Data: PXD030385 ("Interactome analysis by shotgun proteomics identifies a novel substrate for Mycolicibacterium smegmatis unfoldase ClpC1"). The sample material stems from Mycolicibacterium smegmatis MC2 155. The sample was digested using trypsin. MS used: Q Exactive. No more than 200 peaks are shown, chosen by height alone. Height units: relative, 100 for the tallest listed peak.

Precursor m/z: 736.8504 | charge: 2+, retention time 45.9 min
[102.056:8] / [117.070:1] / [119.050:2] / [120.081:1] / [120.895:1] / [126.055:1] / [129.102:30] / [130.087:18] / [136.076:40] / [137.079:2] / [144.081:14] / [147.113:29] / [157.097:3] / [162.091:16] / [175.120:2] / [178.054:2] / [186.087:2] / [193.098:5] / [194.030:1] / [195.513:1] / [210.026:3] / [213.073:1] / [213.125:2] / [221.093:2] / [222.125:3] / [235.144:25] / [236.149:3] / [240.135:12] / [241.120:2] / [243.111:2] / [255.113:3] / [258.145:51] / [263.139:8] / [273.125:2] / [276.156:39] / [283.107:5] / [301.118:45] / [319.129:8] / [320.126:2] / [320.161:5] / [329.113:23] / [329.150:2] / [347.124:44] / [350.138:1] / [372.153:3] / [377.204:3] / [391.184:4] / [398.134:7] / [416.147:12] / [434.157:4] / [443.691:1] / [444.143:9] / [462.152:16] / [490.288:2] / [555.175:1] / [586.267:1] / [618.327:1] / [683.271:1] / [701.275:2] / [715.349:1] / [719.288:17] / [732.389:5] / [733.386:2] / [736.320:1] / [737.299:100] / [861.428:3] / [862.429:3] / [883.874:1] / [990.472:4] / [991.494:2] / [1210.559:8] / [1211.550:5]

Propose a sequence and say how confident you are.
1. YVGYEEGGQLTEK (0.99)

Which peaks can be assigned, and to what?
E immonium (102.056) | y1-H2O+ (129.102) | y1-NH3+ (130.087) | Y immonium (136.076) | Y immonium M+1 (137.079) | y1+ (147.113) | VG internal (157.097) | GQ internal (186.087) | GY-CO internal (193.098) | GY internal (221.093) | a2+ (235.144) | a2+ M+1 (236.149) | GGQ internal (243.111) | y2-H2O+ (258.145) | b2+ (263.139) | y2+ (276.156) | b3+ (320.161) | EGGQ internal (372.153) | y3+ (377.204) | y4+ (490.288) | y7+ (732.389) | y7+ M+1 (733.386) | y8+ (861.428) | y8+ M+1 (862.429) | y9+ (990.472) | y11+ (1210.559)

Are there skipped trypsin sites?
The peptide contains none.

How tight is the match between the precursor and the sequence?
The theoretical value, m/z 736.8488, yields a relative error of +2.1 ppm.